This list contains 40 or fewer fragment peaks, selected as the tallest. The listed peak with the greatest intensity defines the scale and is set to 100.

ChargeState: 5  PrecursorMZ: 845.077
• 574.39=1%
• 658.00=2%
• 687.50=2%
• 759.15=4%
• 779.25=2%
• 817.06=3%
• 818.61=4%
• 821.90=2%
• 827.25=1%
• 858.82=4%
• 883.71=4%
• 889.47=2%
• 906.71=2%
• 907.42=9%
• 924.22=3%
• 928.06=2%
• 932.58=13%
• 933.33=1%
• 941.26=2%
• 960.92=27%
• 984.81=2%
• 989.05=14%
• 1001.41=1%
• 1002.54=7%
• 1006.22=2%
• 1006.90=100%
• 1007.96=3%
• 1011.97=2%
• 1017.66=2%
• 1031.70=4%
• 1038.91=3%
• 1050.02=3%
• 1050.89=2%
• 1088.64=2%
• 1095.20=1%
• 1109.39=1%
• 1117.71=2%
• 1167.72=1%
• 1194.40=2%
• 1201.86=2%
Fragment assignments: none made
Top hit: unidentified

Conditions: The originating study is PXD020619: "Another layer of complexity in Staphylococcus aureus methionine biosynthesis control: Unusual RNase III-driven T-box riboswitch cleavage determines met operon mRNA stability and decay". Taxon: Staphylococcus aureus subsp. aureus str. Newman. Proteins were digested with trypsin. Ions fragmented via CID. Expect fragment mass errors of up to 0.5 m/z.